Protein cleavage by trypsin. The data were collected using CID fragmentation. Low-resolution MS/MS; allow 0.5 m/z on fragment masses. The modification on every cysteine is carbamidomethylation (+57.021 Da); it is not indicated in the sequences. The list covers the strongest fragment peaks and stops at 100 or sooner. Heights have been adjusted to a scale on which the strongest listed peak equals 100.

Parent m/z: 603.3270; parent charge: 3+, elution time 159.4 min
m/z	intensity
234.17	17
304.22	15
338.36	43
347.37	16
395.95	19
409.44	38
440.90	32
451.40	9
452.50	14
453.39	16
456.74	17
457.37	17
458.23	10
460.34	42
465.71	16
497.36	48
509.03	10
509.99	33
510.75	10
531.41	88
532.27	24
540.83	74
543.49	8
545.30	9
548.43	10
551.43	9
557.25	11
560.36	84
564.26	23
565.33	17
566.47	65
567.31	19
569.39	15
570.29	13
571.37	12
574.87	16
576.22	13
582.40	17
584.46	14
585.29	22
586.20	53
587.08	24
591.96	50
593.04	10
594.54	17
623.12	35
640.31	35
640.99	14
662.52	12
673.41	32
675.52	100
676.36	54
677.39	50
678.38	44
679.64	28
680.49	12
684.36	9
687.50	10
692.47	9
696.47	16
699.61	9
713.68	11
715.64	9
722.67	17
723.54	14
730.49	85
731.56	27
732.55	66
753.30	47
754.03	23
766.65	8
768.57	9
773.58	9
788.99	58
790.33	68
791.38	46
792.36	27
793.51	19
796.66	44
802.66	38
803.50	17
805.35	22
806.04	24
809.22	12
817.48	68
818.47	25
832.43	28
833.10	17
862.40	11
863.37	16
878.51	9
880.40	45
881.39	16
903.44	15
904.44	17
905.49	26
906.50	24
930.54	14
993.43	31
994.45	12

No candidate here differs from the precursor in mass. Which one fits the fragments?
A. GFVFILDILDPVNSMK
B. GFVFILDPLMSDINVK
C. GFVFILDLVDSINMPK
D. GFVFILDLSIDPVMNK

A

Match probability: 99%
Peak assignments: 675.52 is y6, 338.36 is y6 2+, 790.33 is y7, 903.44 is y8, 452.50 is y8 2+, 509.03 is y9 2+, 566.47 is y10 2+, 623.12 is y11 2+, 679.64 is y12 2+, 753.30 is y13 2+, 802.66 is y14 2+, 304.22 is b3, 564.26 is b5, 905.49 is b8, 453.39 is b8 2+, 509.99 is b9 2+, 722.67 is b13 2+, 676.36 is y6 M+1